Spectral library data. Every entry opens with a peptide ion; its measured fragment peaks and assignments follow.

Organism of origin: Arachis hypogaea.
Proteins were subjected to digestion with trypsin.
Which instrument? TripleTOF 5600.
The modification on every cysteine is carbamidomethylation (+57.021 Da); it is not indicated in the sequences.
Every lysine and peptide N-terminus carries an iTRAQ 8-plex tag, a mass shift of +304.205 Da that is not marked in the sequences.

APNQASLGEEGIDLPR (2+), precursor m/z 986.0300
141.10 / 5
143.10 / 6
145.10 / 3
145.11 / 3
147.11 / 5
175.12 / 6 <y_1+>
201.18 / 8
204.09 / 3
219.19 / 7
255.15 / 5
272.17 / 10 <y_2+>
304.22 / 5
304.24 / 3
305.21 / 12
340.16 / 3 <internal PNQ>
348.26 / 5 <a_1+>
375.24 / 5
376.25 / 100 <b_1+>
385.26 / 46 <y_3+>
394.17 / 3
411.21 / 5
451.31 / 4
481.21 / 2
500.29 / 3 <y_4+>
564.40 / 3
566.25 / 3
587.35 / 4 <b_3+>
670.37 / 4
670.40 / 9 <y_6+>
706.39 / 3
715.42 / 3 <b_4+>
750.47 / 5
756.39 / 2
786.45 / 5 <b_5+>
798.39 / 3 <y_15++>
798.43 / 3
799.46 / 9
821.49 / 3
873.46 / 3
928.48 / 5 <y_8+>
946.49 / 3
953.48 / 4
968.48 / 3 <y_9-NH3+>
977.56 / 6
982.96 / 3
983.43 / 3
1098.57 / 4 <y_10+>
1098.61 / 3
1185.61 / 5 <y_11+>
1185.67 / 4
1186.63 / 6
1211.60 / 3
1256.64 / 3 <y_12+>
1256.71 / 4
1257.69 / 3
1260.68 / 7
1260.69 / 4
1367.72 / 3
1384.68 / 3
1498.76 / 4 <y_14+>
1596.82 / 7
1698.86 / 3
1905.90 / 11
1953.00 / 11
Confidence: confident, 99%

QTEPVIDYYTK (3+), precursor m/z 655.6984
110.07 / 37
131.09 / 12
136.08 / 100 <imm. Y>
139.09 / 11
141.10 / 21
143.10 / 18
145.11 / 25
147.11 / 23
158.09 / 13
159.09 / 19
159.10 / 11
160.09 / 13
161.11 / 24
162.10 / 13
169.13 / 24
175.12 / 15
187.09 / 12
197.13 / 11
201.18 / 66
203.18 / 23
205.19 / 24
219.19 / 37
221.19 / 15
251.10 / 14
305.21 / 20
361.18 / 29
361.20 / 11
365.20 / 13
419.26 / 11
420.24 / 57
425.25 / 20
433.27 / 62 <b_1+>
451.29 / 15
451.32 / 55 <y_1+>
476.21 / 18
516.30 / 14
534.32 / 13 <b_2+>
534.34 / 11
552.36 / 60 <y_2+>
557.29 / 17
557.30 / 23
557.32 / 12
562.32 / 11
645.35 / 11 <b_3-H2O+>
662.27 / 14
663.36 / 97 <b_3+>
671.32 / 21
671.33 / 25
671.35 / 21
715.43 / 19 <y_3+>
809.36 / 13
831.49 / 11
851.43 / 20
853.41 / 13
859.46 / 13
859.49 / 29 <b_5+>
878.49 / 12 <y_4+>
995.41 / 19
995.43 / 12
995.46 / 11
1086.56 / 12
1087.59 / 24 <b_7+>
1087.64 / 12
1094.48 / 12
Confidence: confident, 99%